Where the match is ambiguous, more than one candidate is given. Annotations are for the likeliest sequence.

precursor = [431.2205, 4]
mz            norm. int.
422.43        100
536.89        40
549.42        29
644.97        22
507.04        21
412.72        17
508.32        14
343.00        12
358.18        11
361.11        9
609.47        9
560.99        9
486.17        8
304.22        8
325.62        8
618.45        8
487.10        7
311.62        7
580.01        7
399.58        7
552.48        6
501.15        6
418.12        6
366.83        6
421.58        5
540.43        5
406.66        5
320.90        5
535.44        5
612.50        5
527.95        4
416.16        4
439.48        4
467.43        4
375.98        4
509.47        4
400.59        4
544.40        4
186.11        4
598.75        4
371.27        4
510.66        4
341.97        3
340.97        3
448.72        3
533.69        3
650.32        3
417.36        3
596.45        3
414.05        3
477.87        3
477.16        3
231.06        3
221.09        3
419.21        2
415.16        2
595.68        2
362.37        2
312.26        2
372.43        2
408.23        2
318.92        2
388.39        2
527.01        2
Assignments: 304.22 is y2 | 361.11 is y3 | 508.32 is y4 | 422.43 is y7(2+) | 486.17 is y8(2+) | 536.89 is y9(2+) | 412.72 is y10(3+) | 186.11 is b2 | 416.16 is b4 | 650.32 is b6 | 609.47 is y10-H2O(2+) | 644.97 is y11-H2O(2+) | 549.42 is b10-H2O(2+) | 509.47 is y4 isotope
Possible sequences:
#1 GKTEAYTQVHVFGER (confidence 99%)
Modified residues: none
Molecular formula: C76H116N22O24
Calculated mass: 1720.8533 Da
Error: -0.2 ppm
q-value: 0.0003
Observed mass: 1720.853 Da
Order taken from the database: G1-K2, T3-E4, V9-V11, E14-R15

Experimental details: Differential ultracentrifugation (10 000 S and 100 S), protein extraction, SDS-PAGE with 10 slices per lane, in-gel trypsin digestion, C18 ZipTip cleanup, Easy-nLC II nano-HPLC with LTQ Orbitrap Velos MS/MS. The sample: run type: fraction series; organism: Methanosaeta and Candidatus Velamenicoccus archaeovorus (enrichment culture); material: cells; medium: methanogenic medium with limonene as carbon source; fraction: gel slice 10. Proteolysis was carried out with trypsin. Peptides were fragmented with CID and the spectra were recorded on LTQ Orbitrap Velos. The fragment scans are low resolution (about ±0.5 m/z).